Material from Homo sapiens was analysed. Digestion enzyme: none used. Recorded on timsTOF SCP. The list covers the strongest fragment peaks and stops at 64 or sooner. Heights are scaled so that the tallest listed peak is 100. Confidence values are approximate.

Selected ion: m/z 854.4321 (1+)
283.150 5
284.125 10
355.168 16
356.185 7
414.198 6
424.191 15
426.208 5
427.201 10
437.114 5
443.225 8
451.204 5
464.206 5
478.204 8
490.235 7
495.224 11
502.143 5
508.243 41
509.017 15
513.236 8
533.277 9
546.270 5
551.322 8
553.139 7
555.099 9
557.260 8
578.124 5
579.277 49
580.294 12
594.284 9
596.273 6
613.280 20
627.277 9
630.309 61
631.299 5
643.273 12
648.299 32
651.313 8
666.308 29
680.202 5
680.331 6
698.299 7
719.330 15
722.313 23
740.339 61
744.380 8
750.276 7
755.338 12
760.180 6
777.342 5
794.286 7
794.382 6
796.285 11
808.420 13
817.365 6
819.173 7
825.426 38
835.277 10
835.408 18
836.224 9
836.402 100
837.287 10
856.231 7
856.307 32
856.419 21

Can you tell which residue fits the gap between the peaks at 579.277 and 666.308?
gap=87.031; residue=serine (S); residue mass=87.032

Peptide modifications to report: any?
The answer is yes: cyclisation to pyroglutamate on the N-terminus.

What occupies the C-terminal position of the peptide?
V, that is, valine.

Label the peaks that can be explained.
630.309 y7, 508.243 b5, 579.277 b6, 666.308 b7, 490.235 b5-H2O, 648.299 b7-H2O, 719.330 b8-H2O, 836.402 parent-H2O, 284.125 int PEG, 513.236 int PEGASA

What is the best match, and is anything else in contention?
#1 (-17.03)-QLPEGASAV	0.99

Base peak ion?
mz=836.402; ion=parent-H2O; description=the whole peptide after loss of water

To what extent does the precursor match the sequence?
We calculate m/z 854.4254, so the error is +7.8 ppm.

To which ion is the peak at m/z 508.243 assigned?
What appears at m/z 508.243 is b5, namely the first 5 residues (QLPEG), charge 1+.